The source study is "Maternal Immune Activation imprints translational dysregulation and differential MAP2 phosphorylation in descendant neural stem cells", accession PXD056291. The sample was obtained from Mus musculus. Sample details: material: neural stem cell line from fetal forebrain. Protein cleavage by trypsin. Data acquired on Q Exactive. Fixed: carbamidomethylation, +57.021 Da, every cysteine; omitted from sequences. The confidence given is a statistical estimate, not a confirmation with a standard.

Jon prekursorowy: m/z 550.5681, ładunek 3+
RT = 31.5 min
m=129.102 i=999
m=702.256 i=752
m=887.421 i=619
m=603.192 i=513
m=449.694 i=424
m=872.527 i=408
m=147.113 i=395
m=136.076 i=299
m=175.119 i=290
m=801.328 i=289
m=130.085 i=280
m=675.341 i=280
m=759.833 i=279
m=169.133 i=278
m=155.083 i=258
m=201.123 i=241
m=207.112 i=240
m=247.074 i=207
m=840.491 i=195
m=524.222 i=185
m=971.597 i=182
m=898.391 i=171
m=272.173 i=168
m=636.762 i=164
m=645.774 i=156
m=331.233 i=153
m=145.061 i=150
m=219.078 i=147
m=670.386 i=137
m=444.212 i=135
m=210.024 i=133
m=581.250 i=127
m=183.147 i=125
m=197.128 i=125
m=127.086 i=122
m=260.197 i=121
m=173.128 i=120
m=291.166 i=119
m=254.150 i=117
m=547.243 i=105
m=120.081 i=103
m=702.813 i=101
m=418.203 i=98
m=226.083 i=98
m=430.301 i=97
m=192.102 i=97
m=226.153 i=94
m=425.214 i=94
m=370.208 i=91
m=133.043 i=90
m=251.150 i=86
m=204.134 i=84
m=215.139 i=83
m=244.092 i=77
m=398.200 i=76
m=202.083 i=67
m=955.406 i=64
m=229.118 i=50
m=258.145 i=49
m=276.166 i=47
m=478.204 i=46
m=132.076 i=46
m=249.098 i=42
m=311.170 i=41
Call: MDLENCPDKENER (high)
Mods: only the fixed ones
Formula: C64H104N20O27S2
Calculated monoisotopic mass: 1648.6821 Da
Intensity explained: 22%
Measured neutral mass: 1648.682 Da
Order taken from the database: N5-C6, P7-D8, N11-E12
Assignments: y1 at 175.12, y3 at 418.20, y4 at 547.24, y5 at 675.34, y7 at 887.42, y7(2+) at 444.21, y9(2+) at 581.25, y10(2+) at 645.77, y12(2+) at 759.83, b2 at 247.07, y10-H2O(2+) at 636.76, a2 at 219.08, Imm-C(cam) at 133.04